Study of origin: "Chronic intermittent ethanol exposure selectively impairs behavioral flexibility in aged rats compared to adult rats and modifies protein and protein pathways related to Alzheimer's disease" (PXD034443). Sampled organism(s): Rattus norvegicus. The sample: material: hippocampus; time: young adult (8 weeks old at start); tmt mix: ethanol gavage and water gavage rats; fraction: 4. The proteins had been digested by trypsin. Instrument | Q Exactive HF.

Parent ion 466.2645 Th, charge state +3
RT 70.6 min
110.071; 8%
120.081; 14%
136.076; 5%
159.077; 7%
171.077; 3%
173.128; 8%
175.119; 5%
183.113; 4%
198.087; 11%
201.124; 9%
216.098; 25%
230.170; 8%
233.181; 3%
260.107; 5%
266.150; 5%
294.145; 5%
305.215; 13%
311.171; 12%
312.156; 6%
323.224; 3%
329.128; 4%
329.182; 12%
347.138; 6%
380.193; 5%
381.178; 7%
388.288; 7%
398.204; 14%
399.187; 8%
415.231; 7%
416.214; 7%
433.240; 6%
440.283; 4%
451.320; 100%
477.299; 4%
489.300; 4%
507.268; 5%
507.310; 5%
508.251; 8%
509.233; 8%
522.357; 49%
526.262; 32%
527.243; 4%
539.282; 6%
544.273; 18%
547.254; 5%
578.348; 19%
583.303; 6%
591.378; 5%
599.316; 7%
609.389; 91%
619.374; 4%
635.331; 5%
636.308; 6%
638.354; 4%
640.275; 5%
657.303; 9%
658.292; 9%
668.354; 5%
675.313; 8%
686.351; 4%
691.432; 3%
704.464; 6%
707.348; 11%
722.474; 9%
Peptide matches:
  QSLSQMLSAK(tmtpro) [99%]
Molecular formula: C53[13C]7H106N14[15N]2O19S; Calculated monoisotopic mass: 1395.7716 Da; Error: +0.0 ppm; Backbone bonds with an ion: 8 of 9; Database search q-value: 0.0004; Protein match: Coatomer subunit beta (Copb1, P23514); Taxon: Rattus norvegicus
Labelled peaks: 159.077 -> SA internal; 173.128 -> SL-CO internal; 183.113 -> SL-H2O internal; 198.087 -> b(2)-H2O; 201.124 -> SL internal; 216.098 -> b(2); 260.107 -> QM internal; 305.215 -> tag ion; 311.171 -> b(3)-H2O; 312.156 -> b(3)-NH3; 329.128 -> SQM-H2O internal; 329.182 -> b(3); 347.138 -> SQM internal; 398.204 -> b(4)-H2O; 399.187 -> b(4)-NH3; 416.214 -> b(4); 451.320 -> y(1); 522.357 -> y(2); 526.262 -> b(5)-H2O; 527.243 -> b(5)-NH3; 544.273 -> b(5); 591.378 -> y(3)-H2O; 609.389 -> y(3); 657.303 -> b(6)-H2O; 658.292 -> b(6)-NH3; 675.313 -> b(6); 704.464 -> y(4)-H2O; 722.474 -> y(4)